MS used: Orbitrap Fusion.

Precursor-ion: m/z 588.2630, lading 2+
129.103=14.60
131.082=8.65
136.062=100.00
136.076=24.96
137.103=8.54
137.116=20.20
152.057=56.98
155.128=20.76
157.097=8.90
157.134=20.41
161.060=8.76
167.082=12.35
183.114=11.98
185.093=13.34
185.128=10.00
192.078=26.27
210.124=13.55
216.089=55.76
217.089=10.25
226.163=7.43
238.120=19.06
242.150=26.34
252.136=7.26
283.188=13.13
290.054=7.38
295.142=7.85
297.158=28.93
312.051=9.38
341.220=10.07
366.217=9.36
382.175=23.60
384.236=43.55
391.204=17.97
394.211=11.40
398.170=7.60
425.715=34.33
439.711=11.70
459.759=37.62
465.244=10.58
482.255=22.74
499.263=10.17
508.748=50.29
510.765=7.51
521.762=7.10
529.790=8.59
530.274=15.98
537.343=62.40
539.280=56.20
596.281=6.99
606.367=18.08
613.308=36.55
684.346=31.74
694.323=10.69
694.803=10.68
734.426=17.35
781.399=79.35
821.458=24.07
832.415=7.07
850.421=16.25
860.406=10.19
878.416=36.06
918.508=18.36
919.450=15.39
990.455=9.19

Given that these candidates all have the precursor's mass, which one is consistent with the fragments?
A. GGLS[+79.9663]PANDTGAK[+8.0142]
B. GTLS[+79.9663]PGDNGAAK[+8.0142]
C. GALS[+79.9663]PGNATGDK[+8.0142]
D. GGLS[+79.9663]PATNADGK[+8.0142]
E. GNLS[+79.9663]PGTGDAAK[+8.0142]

A: GGLS[+79.9663]PANDTGAK[+8.0142].

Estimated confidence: almost certain
Assignments:
y1-H2O 137.116
y1 155.128
b3-H2O 210.124
y2 226.163
y3 283.188
b4-H3PO4 297.158
y4 384.236
y8^2 391.204
b5-H3PO4 394.211
int PAND 398.170
y9-H3PO4^2 425.715
b6-H3PO4 465.244
y10-H3PO4^2 482.255
y5 499.263
y11-H3PO4^2 510.765
parent-H3PO4^2 539.280
y6-NH3 596.281
y6 613.308
y7 684.346
b8-H3PO4 694.323
y8 781.399
y9-H3PO4 850.421